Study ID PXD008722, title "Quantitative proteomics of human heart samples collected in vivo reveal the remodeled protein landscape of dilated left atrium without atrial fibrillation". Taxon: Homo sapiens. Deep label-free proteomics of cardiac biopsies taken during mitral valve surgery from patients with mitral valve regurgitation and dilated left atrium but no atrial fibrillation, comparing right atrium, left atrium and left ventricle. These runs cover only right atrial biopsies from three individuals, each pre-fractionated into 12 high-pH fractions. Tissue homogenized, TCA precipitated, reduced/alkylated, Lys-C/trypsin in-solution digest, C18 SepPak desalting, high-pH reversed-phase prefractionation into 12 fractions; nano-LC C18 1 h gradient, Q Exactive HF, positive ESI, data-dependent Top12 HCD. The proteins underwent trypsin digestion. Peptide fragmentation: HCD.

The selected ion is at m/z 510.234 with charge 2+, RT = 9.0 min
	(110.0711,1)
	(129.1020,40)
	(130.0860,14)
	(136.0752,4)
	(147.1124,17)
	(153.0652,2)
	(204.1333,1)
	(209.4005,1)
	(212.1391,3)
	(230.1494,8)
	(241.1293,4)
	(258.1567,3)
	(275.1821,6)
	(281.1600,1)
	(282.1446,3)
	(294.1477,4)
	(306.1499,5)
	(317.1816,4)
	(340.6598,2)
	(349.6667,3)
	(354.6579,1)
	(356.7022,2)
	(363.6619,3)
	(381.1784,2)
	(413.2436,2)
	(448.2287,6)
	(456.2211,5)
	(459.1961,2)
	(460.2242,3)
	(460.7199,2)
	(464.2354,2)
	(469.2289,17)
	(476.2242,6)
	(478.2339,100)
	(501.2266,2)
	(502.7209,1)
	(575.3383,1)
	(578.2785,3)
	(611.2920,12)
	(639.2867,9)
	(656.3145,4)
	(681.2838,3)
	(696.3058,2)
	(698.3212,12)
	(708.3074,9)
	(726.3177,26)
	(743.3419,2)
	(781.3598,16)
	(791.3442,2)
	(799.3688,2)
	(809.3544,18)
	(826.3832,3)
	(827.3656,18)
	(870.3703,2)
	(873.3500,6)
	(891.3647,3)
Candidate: TRW(+31.99)YSM(+15.99)K (prob. 90%)
Mods: dioxidation on W3 and oxidation on M6
Chemical formula: C44H66N12O14S
Share of listed intensity explained: 72%
Bond coverage: 5 of 6
Source protein: Fibrinogen gamma chain (FGG, P02679)
Location: 400-406
Protein's organism: Homo sapiens
Labelled peaks:
- y1-H2O, 129.1020
- y1-NH3, 130.0860
- Imm-Y, 136.0752
- y1, 147.1124
- y2-CH4SO, 230.1494
- b2-NH3, 241.1293
- b2, 258.1567
- y2, 294.1477
- y3-CH4SO, 317.1816
- b5-H2O++, 354.6579
- b5++, 363.6619
- y3, 381.1784
- a3, 448.2287
- b3-NH3, 459.1961
- b3, 476.2242
- precursor-CH4SO++, 478.2339
- precursor-H2O++, 501.2266
- a4, 611.2920
- b4, 639.2867
- a5, 698.3212
- b5-H2O, 708.3074
- b5, 726.3177
- b6-CH4SO, 809.3544
- b6, 873.3500